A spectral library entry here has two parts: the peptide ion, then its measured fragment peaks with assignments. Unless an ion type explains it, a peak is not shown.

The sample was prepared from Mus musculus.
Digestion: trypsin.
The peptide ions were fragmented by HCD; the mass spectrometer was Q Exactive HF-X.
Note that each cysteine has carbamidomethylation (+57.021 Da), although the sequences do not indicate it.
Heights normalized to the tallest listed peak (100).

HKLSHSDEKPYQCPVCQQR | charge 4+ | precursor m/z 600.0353
1. 101.0716(10) = immonium Q
2. 110.0717(44) = immonium H
3. 133.0434(14) = immonium C(cam)
4. 136.0761(9) = immonium Y
5. 169.1339(13) = int. PV-CO
6. 175.1192(9) = y1
7. 197.1295(5) = int. PV
8. 266.1616(7) = b2
9. 296.1384(7) = y4++
10. 302.1725(33) = b5++
11. 394.1967(43) = y6++
12. 431.2346(8) = y3
13. 467.7248(7) = b8++
14. 468.2259(7) = b8++ iso1
15. 531.5884(8) = y12+++
16. 537.5811(16) = b13+++
17. 569.9348(14) = b14+++
18. 591.2713(68) = y4
19. 595.5309(20) = parent-H2O++++
20. 595.7797(18) = parent-NH3++++
21. 596.0325(24) = parent-NH3++++ iso1
22. 668.3096(9) = y10++
23. 690.3365(14) = y5
24. 725.8505(9) = b12++
25. 754.0231(9) = y18+++
26. 787.3887(100) = y6
27. 796.8729(10) = y12++
28. 805.8782(10) = b13++
29. 897.8934(10) = y14++
30. 947.4156(19) = y7
31. 1335.5945(8) = y10
Confidence in the match: 0.99

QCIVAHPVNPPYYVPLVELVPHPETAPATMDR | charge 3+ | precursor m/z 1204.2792
1. 110.0722(7) = immonium H
2. 175.1198(18) = y1
3. 207.1263(5) = int. HP-CO
4. 211.1445(12) = int. PL
5. 235.1197(42) = int. HP
6. 289.0980(6) = b2
7. 310.2138(14) = int. VPL
8. 385.1551(4) = b3-NH3
9. 439.2575(30) = int. PLVE
10. 484.2270(5) = b4-NH3
11. 552.3365(19) = int. PLVEL
12. 572.2877(6) = b5
13. 613.2914(6) = y11++
14. 620.3096(14) = int. PPYYV
15. 651.4119(9) = int. PLVELV
16. 661.8098(50) = y12++
17. 688.8358(6) = b12++
18. 690.3300(9) = y6
19. 691.3288(11) = b6-H2O
20. 692.3268(12) = b6-NH3
21. 709.3438(35) = b6
22. 761.8602(7) = b13-NH3++
23. 770.3802(8) = b13++
24. 770.8777(15) = b13++ iso1
25. 819.9114(18) = b14++
26. 820.4099(22) = b14++ iso1
27. 862.4131(4) = y8
28. 888.4396(5) = b8-NH3
29. 905.4662(7) = b8
30. 974.4979(9) = b17++
31. 987.0126(12) = y18++
32. 1001.4897(5) = b9-H2O
33. 1002.4888(12) = b9-NH3
34. 1019.5043(26) = b9
35. 1030.5312(5) = b18-NH3++
36. 1087.0656(6) = b19-NH3++
37. 1088.5013(57) = y10
38. 1145.1217(5) = b20++
39. 1198.6165(22) = parent-NH3+++
40. 1296.6544(17) = y23++
41. 1297.1573(36) = y23++ iso1
42. 1322.6156(100) = y12
43. 1421.6785(9) = y13
44. 1451.7510(8) = y26++
45. 1452.2477(38) = b26-H2O++
46. 1621.7573(6) = b14-NH3
47. 1638.7924(16) = b14
48. 1639.8071(24) = b14 iso1
Confidence in the match: 0.99

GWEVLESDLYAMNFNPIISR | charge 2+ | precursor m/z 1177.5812
1. 175.1192(26) = y1
2. 216.1143(12) = a2
3. 229.1189(9) = int. EV
4. 244.1090(70) = b2
5. 244.1366(10) = y2-H2O
6. 262.1505(70) = y2
7. 373.1509(67) = b3
8. 375.2372(27) = y3
9. 444.2260(7) = a4
10. 472.2203(47) = b4
11. 686.3530(10) = a6
12. 699.4161(29) = y6
13. 714.3552(13) = b6
14. 846.4867(27) = y7
15. 916.4047(10) = b8
16. 960.5264(64) = y8
17. 1029.4857(17) = b9
18. 1091.5653(64) = y9
19. 1162.6046(100) = y10
20. 1325.6682(71) = y11
21. 1438.7335(19) = y12
22. 1553.7756(18) = y13
23. 1640.8082(38) = y14
Confidence in the match: 0.99